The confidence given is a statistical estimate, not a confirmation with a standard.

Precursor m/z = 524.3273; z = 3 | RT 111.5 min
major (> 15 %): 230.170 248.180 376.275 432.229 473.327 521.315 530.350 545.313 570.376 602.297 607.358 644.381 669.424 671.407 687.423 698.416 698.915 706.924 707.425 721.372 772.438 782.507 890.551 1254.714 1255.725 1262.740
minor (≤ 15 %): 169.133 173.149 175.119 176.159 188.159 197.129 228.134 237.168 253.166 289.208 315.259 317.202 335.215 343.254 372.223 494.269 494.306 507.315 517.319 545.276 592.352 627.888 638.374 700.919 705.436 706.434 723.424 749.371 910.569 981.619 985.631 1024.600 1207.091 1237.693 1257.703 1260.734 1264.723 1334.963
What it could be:
  [TMT6plex]-SDIVQLRGPK[TMT6plex] | almost certain
Modifications: a TMT 6/10/11-plex tag on the N-terminus and a TMT 6/10/11-plex tag on K10
Calculated monoisotopic mass: 1569.9608 Da
Bonds covered: 8 of 9
Species: Homo sapiens
Annotated peaks: b2 (432.23) | cleaved tag (230.17) | b3 (545.31) | y3 (530.35) | b4 (644.38) | b5 (772.44) | y8^2 (570.38) | y1 (376.28) | y2 (473.33) | y4-17 (669.42) | y5-17 (782.51) | b7^2 (521.32) | y4-17^2 (335.22) | y2^2 (237.17) | y9^2 (627.89) | b1 (317.20) | int. VQ (228.13) | a3 (517.32) | y6-17 (910.57) | a1 (289.21) | b7-17 (1024.60)

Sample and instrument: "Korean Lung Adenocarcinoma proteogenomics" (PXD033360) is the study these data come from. Derived from Homo sapiens. Recorded for this sample: material: lung tissue; clinical group: never-smoker lung adenocarcinoma without EGFR or ALK alteration; extract: tryptic peptides, high-pH reversed-phase fraction, global proteome; fraction: 10. Digestion protease: trypsin. Fragmentation was carried out by HCD, with Q Exactive as the instrument.